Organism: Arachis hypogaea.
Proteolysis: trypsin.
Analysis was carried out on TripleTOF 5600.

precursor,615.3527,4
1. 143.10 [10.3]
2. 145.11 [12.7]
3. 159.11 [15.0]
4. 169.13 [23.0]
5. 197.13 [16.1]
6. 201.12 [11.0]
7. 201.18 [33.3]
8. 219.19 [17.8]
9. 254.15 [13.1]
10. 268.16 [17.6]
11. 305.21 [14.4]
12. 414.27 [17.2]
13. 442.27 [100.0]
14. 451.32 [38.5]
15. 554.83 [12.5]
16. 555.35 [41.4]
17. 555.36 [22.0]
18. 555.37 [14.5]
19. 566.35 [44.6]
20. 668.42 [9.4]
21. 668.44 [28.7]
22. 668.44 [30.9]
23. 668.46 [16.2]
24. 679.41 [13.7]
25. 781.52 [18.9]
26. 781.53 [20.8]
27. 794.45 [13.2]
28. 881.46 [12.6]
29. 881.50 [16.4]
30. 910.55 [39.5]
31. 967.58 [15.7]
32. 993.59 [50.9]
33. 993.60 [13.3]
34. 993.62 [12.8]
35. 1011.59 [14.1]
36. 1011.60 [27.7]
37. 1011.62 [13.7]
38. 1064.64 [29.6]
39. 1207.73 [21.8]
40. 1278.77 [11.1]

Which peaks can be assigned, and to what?
451.32 [y1 +K(itraq8)] | 566.35 [y2 +D] | 794.45 [y4 +DL] | 881.50 [y5 +S] | 442.27 [b1 +(itraq8)-H] | 555.36 [b2 +I] | 668.44 [b3 +L] | 781.52 [b4 +L] | 910.55 [b5 +E] | 1011.62 [b6 +T] | 554.83 [b7^2+ +P] | 1207.73 [b8 +V] | 1278.77 [b9 +A] | 993.60 [b6-H2O] | 414.27 [a1] | 169.13 [internal PV-CO] | 197.13 [internal PV] | 201.12 [internal LS] | 268.16 [internal PVA] | 305.21 [whole tag]

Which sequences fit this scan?
(itraq8)-HILLETPVALSVSDLDK(itraq8) [secure]

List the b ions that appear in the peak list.
b1, b2, b3, b4, b5, b6, b7, b8 and b9.